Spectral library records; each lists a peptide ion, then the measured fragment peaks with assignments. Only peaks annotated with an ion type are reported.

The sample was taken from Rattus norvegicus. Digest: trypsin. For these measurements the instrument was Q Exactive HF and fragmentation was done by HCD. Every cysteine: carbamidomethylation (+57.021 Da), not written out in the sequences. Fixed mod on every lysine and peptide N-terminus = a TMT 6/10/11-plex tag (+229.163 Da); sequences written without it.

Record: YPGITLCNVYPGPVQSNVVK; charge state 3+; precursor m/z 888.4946
> 133.043  12 immonium C(cam)
> 136.076  25 immonium Y
> 155.082  8 internal PG
> 230.171  20 tag ion
> 275.081  19 internal CN
> 325.187  6 internal PVQ
> 351.202  11 internal PGPV
> 374.147  7 internal CNV
> 376.276  36 y1
> 393.234  24 b1
> 472.277  15 b2-H2O
> 475.345  34 y2
> 479.263  8 internal PGPVQ
> 550.340  10 y8++
> 574.414  13 y3
> 627.376  100 y10++
> 660.394  32 b4
> 688.458  13 y4
> 708.908  20 y11++
> 743.434  13 b5-H2O
> 761.441  39 b5
> 775.492  30 y5
> 874.526  34 b6
> 903.550  21 y6
> 1034.557  12 b7
> 1099.669  15 y8
> 1148.600  31 b8
> 1156.692  12 y9
> 1219.674  6 a9
> 1236.729  6 y10-NH3
> 1247.666  33 b9
> 1253.744  99 y10
> 1382.744  7 a10
> 1410.731  32 b10
P(correct): 99%

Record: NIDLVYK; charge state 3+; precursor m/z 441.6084
> 136.076  37 immonium Y
> 230.171  22 tag ion
> 270.172  5 y2++
> 344.215  8 b1
> 376.276  54 y1
> 429.305  3 a2
> 457.298  11 b2
> 539.340  97 y2
> 572.325  100 b3
> 638.410  9 y3
> 657.411  5 a4
> 685.409  53 b4
> 784.480  7 b5
P(correct): 99%

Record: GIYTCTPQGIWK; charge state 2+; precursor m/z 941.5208
> 136.076  37 immonium Y
> 230.171  100 tag ion
> 287.193  10 b1
> 372.283  14 a2
> 376.276  87 y1
> 400.276  29 b2
> 562.357  43 y2
> 563.343  29 b3
> 664.393  17 b4
> 732.458  11 y4
> 824.421  20 b5
> 897.470  13 a6
> 925.471  33 b6
> 932.514  25 prec-H2O++
> 957.576  45 y6
> 1058.623  15 y7
> 1150.583  9 b8
> 1207.612  11 b9
> 1218.658  12 y8
> 1319.701  14 y9
> 1320.685  27 b10
> 1482.765  11 y10
P(correct): 99%

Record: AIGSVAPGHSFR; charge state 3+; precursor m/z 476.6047
> 110.072  100 immonium H
> 112.088  5 immonium R-NH3
> 120.081  14 immonium F
> 158.093  5 y1-NH3
> 175.119  27 y1
> 230.171  42 tag ion
> 273.643  16 y4++
> 301.208  9 b1
> 302.156  6 y5++
> 350.680  36 y6++
> 409.218  13 y3
> 414.294  7 b2
> 471.316  13 b3
> 530.351  7 a4
> 540.336  17 b4-H2O
> 546.274  10 y4
> 558.347  69 b4
> 603.300  23 y5
> 629.418  16 a5
> 639.403  7 b5-H2O
> 657.417  41 b5
> 700.354  67 y6
> 728.454  18 b6
> 771.393  10 y7
P(correct): 99%

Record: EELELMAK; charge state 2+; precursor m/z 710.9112
> 230.171  100 tag ion
> 331.217  9 a1
> 359.214  21 b1
> 376.276  87 y1
> 447.313  36 y2
> 488.257  27 b2
> 578.351  24 y3
> 601.343  12 b3
> 691.441  15 y4
> 701.908  20 prec-H2O++
> 702.401  15 prec-NH3++
> 730.379  32 b4
> 820.482  12 y5
> 843.467  19 b5
> 933.563  20 y6
> 974.516  16 b6
> 1045.553  10 b7
> 1062.604  18 y7
P(correct): 99%